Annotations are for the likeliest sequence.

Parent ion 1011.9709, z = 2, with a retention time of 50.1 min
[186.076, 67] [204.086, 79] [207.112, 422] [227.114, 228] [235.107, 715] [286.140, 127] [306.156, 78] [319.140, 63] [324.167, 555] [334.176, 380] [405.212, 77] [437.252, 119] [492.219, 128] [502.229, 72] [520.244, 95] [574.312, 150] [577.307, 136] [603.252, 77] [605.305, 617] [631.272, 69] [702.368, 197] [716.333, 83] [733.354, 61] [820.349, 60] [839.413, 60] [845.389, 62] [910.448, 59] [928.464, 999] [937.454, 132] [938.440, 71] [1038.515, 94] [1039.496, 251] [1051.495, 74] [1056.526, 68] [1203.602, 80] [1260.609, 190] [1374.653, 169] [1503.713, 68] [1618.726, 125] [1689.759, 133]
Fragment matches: 207.112 = a2 | 227.114 = y2 | 235.107 = b2 | 286.140 = internal-VAD | 306.156 = y3-H2O | 319.140 = internal-NGF | 324.167 = y3 | 334.176 = b3 | 405.212 = b4 | 437.252 = y4 | 492.219 = internal-PEGAH | 502.229 = b5-H2O | 520.244 = b5 | 574.312 = y5 | 605.305 = internal-PEGAHL | 631.272 = b6-H2O | 702.368 = y7 | 820.349 = b8 | 845.389 = y16^2+ | 910.448 = y9-H2O | 928.464 = y9 | 1038.515 = y10-H2O | 1039.496 = y10-NH3 | 1056.526 = y10 | 1203.602 = y11 | 1260.609 = y12 | 1374.653 = y13 | 1503.713 = y14 | 1618.726 = y15 | 1689.759 = y16
Likeliest peptide: SFVADENGFQPEGAHLPHA
Probability: 0.99
Alternative assignments: none
Modified residues: none; Monoisotopic mass: 2021.9232 Da; Precursor error: +2.0 ppm; Explained intensity: 88%; Cleavages seen: 14 of 18; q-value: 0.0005; Observed mass: 2021.927 Da

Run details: The material is from Hermetia illucens. The study looks for antimicrobial peptides that black soldier fly larvae make when challenged with the sulfate-reducing bacterium Desulfovibrio vulgaris. Fifth-instar larvae injected with D. vulgaris were compared with untreated control larvae by peptidomics, and upregulated peptides were screened as antimicrobial candidates. Recorded for this sample: material: whole larvae; time: fifth-instar larvae, 24 h after challenge; treatment: untreated control; extract: 8 M urea lysate, ultrafiltration filtrate (peptides). The samples were not digested with a protease. Acquisition details: instrument Q Exactive HF-X, fragmentation HCD.